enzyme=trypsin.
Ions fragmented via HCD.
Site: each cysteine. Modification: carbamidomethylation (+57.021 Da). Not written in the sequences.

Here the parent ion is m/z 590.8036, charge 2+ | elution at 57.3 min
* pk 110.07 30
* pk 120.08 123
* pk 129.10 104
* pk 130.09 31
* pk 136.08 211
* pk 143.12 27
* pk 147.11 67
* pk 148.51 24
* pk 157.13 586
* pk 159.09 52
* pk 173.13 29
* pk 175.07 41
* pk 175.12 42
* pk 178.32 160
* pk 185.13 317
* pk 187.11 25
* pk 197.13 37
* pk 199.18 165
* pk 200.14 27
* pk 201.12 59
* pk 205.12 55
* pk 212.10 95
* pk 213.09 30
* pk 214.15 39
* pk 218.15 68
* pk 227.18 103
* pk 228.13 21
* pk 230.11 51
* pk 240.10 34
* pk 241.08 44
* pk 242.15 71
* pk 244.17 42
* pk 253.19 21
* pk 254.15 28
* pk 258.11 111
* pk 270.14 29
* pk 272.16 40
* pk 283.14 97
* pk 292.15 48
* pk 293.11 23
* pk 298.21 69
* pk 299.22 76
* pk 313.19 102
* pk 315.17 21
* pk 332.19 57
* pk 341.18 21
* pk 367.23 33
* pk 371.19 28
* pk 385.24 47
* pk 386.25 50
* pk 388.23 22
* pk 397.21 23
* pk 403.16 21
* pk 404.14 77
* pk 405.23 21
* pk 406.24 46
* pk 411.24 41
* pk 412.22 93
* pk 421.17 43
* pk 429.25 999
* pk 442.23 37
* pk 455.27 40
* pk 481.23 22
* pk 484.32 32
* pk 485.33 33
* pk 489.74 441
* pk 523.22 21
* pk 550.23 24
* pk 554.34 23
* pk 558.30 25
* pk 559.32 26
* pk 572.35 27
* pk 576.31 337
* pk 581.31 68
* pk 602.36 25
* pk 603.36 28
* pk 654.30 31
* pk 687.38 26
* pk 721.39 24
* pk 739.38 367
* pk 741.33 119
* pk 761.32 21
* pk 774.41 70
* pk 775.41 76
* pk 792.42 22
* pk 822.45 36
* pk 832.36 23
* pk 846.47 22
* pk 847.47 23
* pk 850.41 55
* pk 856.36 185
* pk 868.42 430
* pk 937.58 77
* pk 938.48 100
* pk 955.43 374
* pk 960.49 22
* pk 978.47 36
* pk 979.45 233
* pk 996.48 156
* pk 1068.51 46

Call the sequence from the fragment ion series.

For precursor m/z 590.8036 and charge 2+: neutral mass 1179.593 Da.

In the y series, reading runs from the C-terminus and begins at water plus a proton (19.018):
y1 147.11: +128.09 = K
y2 218.15: +71.04 = A
y3 332.19: +114.04 = N
y4 429.25: +97.06 = P
y5 576.31: +147.06 = F
y6 739.38: +163.07 = Y
y7 868.42: +129.04 = E
y8 996.48: +128.06 = Q
Remainder from the last y ion to MH+: 184.12 = perhaps A + L/I (order unknown)

The b series goes from the N-terminus, and its starting value is a proton (1.007):
b2 185.13: +184.12 = perhaps A + L/I (order unknown)
b3 313.19: +128.06 = Q
b4 442.23: +129.04 = E

Partial sequence: [184.12 Da]QEYFPNAK.

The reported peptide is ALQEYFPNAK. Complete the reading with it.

184.12 = AL (calculated 184.121)
Calculated mass 1179.592 Da; observed 1179.593 Da.

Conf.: very strong, 99%
Marked peaks: 429.25: y4 | 157.13: a2 | 489.74: y8-H2O^2 | 868.42: y7 | 739.38: y6 | 576.31: y5 | 185.13: b2 | 979.45: y8-NH3 | 136.08: imm(Y) | 996.48: y8 | 120.08: imm(F) | 258.11: internal QE | 129.10: y1-H2O | 313.19: b3 | 283.14: internal PNA | 212.10: internal PN | 412.22: y4-NH3 | 242.15: internal LQ | 218.15: y2 | 147.11: y1 | 201.12: y2-NH3 | 332.19: y3 | 850.41: y7-H2O | 230.11: internal QE-CO | 421.17: internal QEY | 411.24: y4-H2O | 214.15: internal LQ-CO | 442.23: b4 | 978.47: y8-H2O | 240.10: internal QE-H2O | 130.09: y1-NH3 | 371.19: internal LQE | 200.14: y2-H2O | 293.11: internal EY | 315.17: y3-NH3 | 403.16: internal QEY-H2O